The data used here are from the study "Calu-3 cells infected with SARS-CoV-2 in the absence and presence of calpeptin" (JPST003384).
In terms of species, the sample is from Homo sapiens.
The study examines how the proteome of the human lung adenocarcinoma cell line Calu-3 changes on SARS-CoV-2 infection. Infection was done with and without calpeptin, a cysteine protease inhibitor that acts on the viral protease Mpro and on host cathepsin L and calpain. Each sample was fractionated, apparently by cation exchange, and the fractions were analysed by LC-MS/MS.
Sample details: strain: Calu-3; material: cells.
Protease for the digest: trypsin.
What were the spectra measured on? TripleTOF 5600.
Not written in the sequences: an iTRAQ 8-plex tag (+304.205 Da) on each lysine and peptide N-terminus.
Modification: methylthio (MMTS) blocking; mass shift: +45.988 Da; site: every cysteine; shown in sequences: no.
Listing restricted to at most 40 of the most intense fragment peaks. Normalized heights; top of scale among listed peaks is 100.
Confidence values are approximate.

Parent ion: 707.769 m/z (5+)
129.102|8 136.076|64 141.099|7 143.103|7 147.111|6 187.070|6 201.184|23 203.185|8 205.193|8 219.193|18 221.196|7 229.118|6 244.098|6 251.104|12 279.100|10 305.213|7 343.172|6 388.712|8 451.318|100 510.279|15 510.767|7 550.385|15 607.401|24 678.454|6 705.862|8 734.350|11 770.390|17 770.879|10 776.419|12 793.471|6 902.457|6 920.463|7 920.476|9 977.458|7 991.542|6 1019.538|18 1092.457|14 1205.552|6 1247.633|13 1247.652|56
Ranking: {"RAEDGSVIDYELIDQDARDLYDAGVK": "90%"}
Molecular formula: C139[13C]14H244N40[15N]2O53
Cleavages seen: 11 of 25
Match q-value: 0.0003
Protein match: Annexin A2 (ANXA2, P07355)
Protein positions: 179-204
Order not shown by the fragments: R1-D4, G5-S6, I8-D9, L12-Y21
Explained peaks: immonium Y 136.076, internal-DA 187.070, internal-ID 229.118, whole tag 305.213, internal-DAR 343.172, b4++ 388.712, y1 451.318, b7++ 510.279, y2 550.385, y3 607.401, y4 678.454, b10++ 705.862, b11++ 770.390, b4 776.419, y5 793.471, b6-H2O 902.457, b6 920.476, a7 991.542, b7 1019.538, b9 1247.652